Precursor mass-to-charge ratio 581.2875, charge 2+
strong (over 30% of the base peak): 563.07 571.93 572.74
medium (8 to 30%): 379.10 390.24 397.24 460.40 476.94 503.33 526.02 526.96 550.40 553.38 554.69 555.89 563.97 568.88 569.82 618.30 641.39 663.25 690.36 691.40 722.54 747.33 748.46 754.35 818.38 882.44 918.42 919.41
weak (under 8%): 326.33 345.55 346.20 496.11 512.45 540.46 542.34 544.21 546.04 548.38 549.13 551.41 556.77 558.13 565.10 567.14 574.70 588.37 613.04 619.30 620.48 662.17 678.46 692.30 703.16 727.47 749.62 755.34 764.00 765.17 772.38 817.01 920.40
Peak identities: y3+ = 390.24, b4-H2O+ = 397.24, y8++ = 460.40, y4+ = 503.33, b5+ = 544.21, p-H2O++ = 571.93, y5+ = 618.30, y5+ M+1 = 619.30, y6+ = 747.33, y6+ M+1 = 748.46, b7-H2O+ = 754.35, b7-H2O+ M+1 = 755.34, b7+ = 772.38, y7+ = 818.38, y8+ = 919.41, y8+ M+1 = 920.40
Candidate peptides:
* EITAEDISQR (high, 90%)
Share of listed intensity explained: 37%
Bond coverage: 6 of 9
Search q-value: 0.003
Measured neutral mass: 1160.560 Da

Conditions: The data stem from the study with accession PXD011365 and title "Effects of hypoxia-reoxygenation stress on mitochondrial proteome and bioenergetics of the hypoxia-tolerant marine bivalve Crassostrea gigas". Organism of origin: Magallana gigas. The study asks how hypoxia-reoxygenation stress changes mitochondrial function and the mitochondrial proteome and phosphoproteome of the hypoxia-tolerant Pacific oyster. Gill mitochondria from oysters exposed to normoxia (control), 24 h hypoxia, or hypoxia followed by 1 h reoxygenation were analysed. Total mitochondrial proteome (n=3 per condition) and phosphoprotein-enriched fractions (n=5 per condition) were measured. Experimental condition: material: gill mitochondria; extract: phosphoprotein-enriched mitochondrial proteins. Peptides were generated by digestion with trypsin. Expect fragment mass errors of up to 0.5 m/z.